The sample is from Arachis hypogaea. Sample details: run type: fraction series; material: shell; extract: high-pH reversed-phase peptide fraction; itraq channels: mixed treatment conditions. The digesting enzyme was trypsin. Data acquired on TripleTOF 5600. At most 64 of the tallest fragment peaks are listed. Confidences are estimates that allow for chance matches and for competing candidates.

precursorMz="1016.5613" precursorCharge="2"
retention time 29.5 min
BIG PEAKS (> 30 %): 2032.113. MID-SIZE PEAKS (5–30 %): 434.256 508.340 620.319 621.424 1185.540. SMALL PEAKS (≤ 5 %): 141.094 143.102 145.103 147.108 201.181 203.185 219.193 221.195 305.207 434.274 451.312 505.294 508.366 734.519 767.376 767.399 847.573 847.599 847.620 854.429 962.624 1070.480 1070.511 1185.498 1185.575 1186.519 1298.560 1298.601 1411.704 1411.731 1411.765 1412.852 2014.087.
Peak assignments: [(451.312, "y1 +K(itraq8)"), (508.340, "y2 +G"), (621.424, "y3 +L"), (734.519, "y4 +I"), (847.599, "y5 +I"), (962.624, "y6 +D"), (434.256, "b1 +(itraq8)-E"), (505.294, "b2 +A"), (620.319, "b3 +D"), (767.399, "b4 +F"), (854.429, "b5 +S"), (1070.480, "b7 +TD"), (1185.540, "b8 +D"), (1298.601, "b9 +I"), (1411.704, "b10 +I"), (2032.113, "precursor")]
Leading candidate: (itraq8)-EADFSTDDIILGK(itraq8)
Reliability: almost certain
Mods: an iTRAQ 8-plex tag on the N-terminus and an iTRAQ 8-plex tag on K13; Elemental formula: C76[13C]14H146N20[15N]2O30; Calculated monoisotopic mass: 2031.0986 Da; Backbone bonds with an ion: 11 of 12; Observed mass: 2031.108 Da; Residues the ladder does not order: T6-D7